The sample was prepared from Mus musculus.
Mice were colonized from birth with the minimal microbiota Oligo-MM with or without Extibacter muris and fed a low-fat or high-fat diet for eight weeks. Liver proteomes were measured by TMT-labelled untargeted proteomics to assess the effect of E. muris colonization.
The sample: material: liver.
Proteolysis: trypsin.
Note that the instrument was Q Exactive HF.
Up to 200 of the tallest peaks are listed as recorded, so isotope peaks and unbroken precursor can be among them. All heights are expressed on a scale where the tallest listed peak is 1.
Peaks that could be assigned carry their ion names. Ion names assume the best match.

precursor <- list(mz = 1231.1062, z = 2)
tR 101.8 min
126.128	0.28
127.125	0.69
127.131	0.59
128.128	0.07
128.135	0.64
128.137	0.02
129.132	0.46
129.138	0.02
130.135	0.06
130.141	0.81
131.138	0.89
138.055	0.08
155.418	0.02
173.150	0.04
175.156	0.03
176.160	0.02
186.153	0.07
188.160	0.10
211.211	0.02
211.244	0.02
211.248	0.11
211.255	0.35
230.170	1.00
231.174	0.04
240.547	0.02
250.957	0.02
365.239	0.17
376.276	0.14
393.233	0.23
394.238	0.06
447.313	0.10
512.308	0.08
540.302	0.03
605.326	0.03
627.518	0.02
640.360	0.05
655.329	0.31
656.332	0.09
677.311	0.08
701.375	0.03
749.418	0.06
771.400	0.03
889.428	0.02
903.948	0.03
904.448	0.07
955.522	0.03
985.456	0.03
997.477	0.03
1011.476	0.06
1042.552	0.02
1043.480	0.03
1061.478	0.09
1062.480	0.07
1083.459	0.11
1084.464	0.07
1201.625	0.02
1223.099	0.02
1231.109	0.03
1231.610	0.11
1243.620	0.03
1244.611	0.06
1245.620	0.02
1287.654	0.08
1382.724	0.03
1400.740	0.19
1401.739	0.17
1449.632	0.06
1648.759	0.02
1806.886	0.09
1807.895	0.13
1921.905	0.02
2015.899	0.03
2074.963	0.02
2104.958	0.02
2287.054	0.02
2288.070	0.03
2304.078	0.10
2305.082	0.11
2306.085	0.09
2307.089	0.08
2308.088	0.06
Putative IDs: no peptide assigned